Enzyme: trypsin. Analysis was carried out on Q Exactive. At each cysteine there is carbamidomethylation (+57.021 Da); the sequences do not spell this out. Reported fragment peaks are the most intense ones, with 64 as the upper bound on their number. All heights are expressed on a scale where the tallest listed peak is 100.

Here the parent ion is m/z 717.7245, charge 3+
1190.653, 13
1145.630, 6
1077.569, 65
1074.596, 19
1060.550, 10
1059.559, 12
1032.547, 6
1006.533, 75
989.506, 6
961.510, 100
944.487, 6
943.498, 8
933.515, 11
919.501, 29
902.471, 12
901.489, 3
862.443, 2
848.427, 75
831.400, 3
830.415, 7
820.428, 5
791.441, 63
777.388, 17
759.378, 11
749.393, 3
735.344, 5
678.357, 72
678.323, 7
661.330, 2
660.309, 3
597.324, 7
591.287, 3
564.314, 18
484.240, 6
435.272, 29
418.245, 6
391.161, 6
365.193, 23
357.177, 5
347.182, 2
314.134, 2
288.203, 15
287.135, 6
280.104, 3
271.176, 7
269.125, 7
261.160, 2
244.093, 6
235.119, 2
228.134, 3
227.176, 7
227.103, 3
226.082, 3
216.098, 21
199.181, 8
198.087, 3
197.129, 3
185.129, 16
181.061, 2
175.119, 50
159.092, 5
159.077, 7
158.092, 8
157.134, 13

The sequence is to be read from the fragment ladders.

The precursor at m/z 717.7245, charge 3+, has a neutral mass of 2150.152 Da.

y series | from C-terminus | start H2O + H+ (19.018):
y1 175.119: +156.101 = R
y2 288.203: +113.084 = L/I
y3 435.272: +147.069 = F
y4 564.314: +129.042 = E
y5 678.357: +114.043 = N
y6 791.441: +113.084 = L/I
y7 919.501: +128.060 = Q
y8 1006.533: +87.032 = S
y9 1077.569: +71.036 = A
y10 1190.653: +113.084 = L/I
What is left from the last y ion to MH+: 960.51 = an unread stretch

Reading from the N-terminal end, the b series starts at a proton (1.007):
b2 228.134: +227.127 = a gap that fits A + R, or L/I + N, or Q + V (order open)
b3 365.193: +137.059 = H
b5 591.287: +226.094 = a gap that fits E + P (order open)
b6 678.323: +87.036 = S
b7 777.388: +99.065 = V
b8 848.427: +71.039 = A
b9 961.510: +113.083 = L/I
b10 1074.596: +113.086 = L/I
b11 1145.630: +71.034 = A

Result: [gap 227.127]H[gap 226.094]SVALLASQLNEFLR, incomplete where a mass is shown. Mass does not tell L from I, so L stands for either.

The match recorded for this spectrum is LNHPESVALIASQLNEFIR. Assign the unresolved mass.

The gap of 227.127 is LN, calculated 227.127.
The gap of 226.094 is PE, calculated 226.095.
Total: 2150.148 Da calculated, 2150.152 Da from the precursor.

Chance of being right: 99%
Labelled peaks:
157.134 int AL-CO
158.092 y1-NH3
159.077 int AS
175.119 y1
185.129 int AL
198.087 int SQ-H2O
199.181 int LI-CO
216.098 int SQ
226.082 int NE-H2O
227.103 int PE
227.176 int LI
228.134 b2
235.119 int HP
244.093 int NE
261.160 int FI
269.125 int ASQ-H2O
271.176 y2-NH3
287.135 int ASQ
288.203 y2
314.134 int PES
347.182 b3-H2O
357.177 int LNE
365.193 b3
391.161 int NEF
418.245 y3-NH3
435.272 y3
484.240 int PESVA
564.314 y4
591.287 b5
597.324 int PESVAL
660.309 b6-H2O
661.330 y5-NH3
678.323 b6
678.357 y5
749.393 a7
759.378 b7-H2O
777.388 b7
791.441 y6
820.428 a8
830.415 b8-H2O
831.400 b8-NH3
848.427 b8
901.489 y7-H2O
902.471 y7-NH3
919.501 y7
933.515 a9
943.498 b9-H2O
944.487 b9-NH3
961.510 b9
989.506 y8-NH3
1006.533 y8
1059.559 y9-H2O
1060.550 y9-NH3
1074.596 b10
1077.569 y9
1145.630 b11
1190.653 y10